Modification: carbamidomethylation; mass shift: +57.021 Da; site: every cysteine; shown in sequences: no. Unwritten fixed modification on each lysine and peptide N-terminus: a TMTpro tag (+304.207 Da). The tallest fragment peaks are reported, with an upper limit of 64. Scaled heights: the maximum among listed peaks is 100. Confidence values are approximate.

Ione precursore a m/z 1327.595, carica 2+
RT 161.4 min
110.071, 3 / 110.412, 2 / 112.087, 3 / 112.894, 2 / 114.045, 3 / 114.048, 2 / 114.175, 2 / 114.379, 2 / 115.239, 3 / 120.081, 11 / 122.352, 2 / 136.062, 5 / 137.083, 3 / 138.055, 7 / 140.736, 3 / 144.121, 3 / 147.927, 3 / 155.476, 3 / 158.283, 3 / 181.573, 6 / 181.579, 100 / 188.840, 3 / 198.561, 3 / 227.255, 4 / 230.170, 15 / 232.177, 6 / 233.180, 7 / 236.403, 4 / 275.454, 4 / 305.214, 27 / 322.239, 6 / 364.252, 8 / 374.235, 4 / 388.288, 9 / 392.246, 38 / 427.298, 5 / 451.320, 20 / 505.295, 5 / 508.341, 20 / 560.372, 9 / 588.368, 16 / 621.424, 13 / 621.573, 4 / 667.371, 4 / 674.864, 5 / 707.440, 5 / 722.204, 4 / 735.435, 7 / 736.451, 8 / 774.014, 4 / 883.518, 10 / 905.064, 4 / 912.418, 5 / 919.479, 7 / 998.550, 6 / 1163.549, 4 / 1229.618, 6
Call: SPVFS[Phospho]DEDS[Phospho]DLDFDIGK
Probability: 99%
Modified residues: phosphorylation on S5 and phosphorylation on S9 | Elemental formula: C98[13C]14H172N20[15N]4O45P2 | Calculated mass: 2653.1735 Da | Source protein: U3 small nucleolar ribonucleoprotein protein MPP10 (Mphosph10, Q810V0) | Position in protein: 164-180 | Neutral mass: 2653.175 Da
Annotation: {"120.08": "immonium F", "305.21": "whole tag", "364.25": "a1", "392.25": "b1", "451.32": "y1", "508.34": "y2", "560.37": "a3", "588.37": "b3", "621.42": "y3", "707.44": "a4", "735.44": "b4", "736.45": "y4", "883.52": "y5", "919.48": "b6-H3PO4", "998.55": "y6", "1163.55": "b8-H3PO4"}

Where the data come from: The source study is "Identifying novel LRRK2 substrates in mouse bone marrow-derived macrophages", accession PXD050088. The specimen is from Mus musculus. Sample conditions: material: bone marrow-derived macrophages. The peptides result from digestion with trypsin. The instrument was Orbitrap Eclipse, and the fragmentation method was HCD.